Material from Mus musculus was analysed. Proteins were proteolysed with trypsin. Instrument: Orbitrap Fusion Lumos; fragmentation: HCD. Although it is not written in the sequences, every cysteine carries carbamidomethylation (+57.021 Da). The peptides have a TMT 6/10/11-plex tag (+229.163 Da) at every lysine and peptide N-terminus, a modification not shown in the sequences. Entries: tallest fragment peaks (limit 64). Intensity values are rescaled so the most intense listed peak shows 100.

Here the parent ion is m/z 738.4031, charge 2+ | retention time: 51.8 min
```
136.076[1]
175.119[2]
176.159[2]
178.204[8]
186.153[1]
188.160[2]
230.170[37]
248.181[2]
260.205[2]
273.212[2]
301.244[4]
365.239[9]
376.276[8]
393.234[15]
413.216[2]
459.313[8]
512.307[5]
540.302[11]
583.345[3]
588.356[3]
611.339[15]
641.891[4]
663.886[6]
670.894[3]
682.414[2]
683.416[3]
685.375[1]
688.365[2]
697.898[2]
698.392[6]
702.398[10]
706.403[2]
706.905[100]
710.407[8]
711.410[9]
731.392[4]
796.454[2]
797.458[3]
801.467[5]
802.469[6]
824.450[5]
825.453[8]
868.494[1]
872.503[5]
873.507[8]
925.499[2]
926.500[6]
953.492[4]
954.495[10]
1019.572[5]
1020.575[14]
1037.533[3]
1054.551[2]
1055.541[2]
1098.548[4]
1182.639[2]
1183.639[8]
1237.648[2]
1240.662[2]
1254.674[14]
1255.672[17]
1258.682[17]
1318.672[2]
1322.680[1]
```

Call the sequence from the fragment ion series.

Precursor (2+) at m/z 738.4031: neutral mass 1474.792 Da.

b fragments, read from the N-terminus, starting with one proton (1.007):
b1 393.234: +392.227 = Y with the terminal +229.16
b2 540.302: +147.068 = F
b3 611.339: +71.037 = A
b4 710.407: +99.068 = V
b5 824.450: +114.043 = N
b6 953.492: +129.042 = E
Interval from the last b ion to the full peptide (MH+ less H2O): 504.30 = perhaps K(+229.16) + M(+15.99) (order unknown)

Putting the steps together: YFAVNE<504.30>. This is not a full sequence.

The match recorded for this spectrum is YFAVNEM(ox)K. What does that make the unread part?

504.30 Da is M(ox)K(tmt), whose residues add up to 504.293.
The whole peptide comes to 1474.790 Da, against 1474.792 measured.

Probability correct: 99%
Annotation:
230.170: intact tag
393.234: b1
611.339: b3
540.302: b2
702.398: y4-CH4SO
365.239: a1
459.313: y2-CH4SO
376.276: y1
710.407: b4
824.450: b5
872.503: y6-CH4SO
1019.572: y7-CH4SO
801.467: y5-CH4SO
512.307: a2
953.492: b6
588.356: y3-CH4SO
583.345: a3
682.414: a4
706.403: precursor-CH4SO^2+
925.499: a6
796.454: a5
136.076: immonium Y